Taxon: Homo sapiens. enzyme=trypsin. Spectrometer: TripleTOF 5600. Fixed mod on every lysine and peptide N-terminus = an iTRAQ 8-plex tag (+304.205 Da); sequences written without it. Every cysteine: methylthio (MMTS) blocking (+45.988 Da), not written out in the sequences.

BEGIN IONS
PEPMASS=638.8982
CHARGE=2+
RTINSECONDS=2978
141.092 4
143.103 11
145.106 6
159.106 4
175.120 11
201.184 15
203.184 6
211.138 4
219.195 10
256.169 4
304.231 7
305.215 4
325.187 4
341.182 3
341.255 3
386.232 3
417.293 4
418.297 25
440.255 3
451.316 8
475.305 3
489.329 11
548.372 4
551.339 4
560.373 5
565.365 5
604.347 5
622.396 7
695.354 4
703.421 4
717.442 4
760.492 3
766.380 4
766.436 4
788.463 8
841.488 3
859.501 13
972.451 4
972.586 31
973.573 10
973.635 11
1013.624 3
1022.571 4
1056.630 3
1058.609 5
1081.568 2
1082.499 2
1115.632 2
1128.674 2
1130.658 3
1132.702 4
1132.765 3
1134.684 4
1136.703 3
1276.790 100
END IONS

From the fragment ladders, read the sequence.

Precursor (2+) at m/z 638.8982: neutral mass 1275.782 Da.

y series, read from the C-terminus, starting from water plus a proton (19.018):
y1 175.120: +156.102 = R
y 604.347: +429.227 = an open gap
y 788.463: +184.116 = a gap that could be A + L/I
y 859.501: +71.038 = A
Whole peptide (MH+) minus the last y ion: 417.29 = L/I with the terminal +304.21

From a start of one proton (1.007), the b ions read from the N-terminal end:
b1 418.297: +417.290 = L/I with the terminal +304.21
b2 489.329: +71.032 = A
b3 560.373: +71.044 = A
b5 760.492: +200.119 = a gap that could be L/I + S, or T + V

Given the precursor mass, the b ion at 560.373 and the y ion at 604.347 break bonds that are 113.08 apart: L/I
Given the precursor mass, the b ion at 760.492 and the y ion at 604.347 break bonds that are 87.04 apart: S
Given the precursor mass, the b ion at 760.492 and the y ion at 175.120 break bonds that are 342.18 apart: a gap that could be R + W

That gives LAALS[342.18 Da]R; these steps do not settle the rest. I and L are not distinguished.

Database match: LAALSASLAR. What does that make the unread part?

The gap of 342.18 is ASLA, calculated 342.190.
The peptide's calculated mass is 1275.782 Da.

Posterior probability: 0.99
Peak labels: 175.120 = y1, 604.347 = y6, 788.463 = y8, 859.501 = y9, 418.297 = b1, 489.329 = b2, 560.373 = b3, 760.492 = b5, 841.488 = y9-18, 1013.624 = b8-18, 1276.790 = prec, 305.215 = whole tag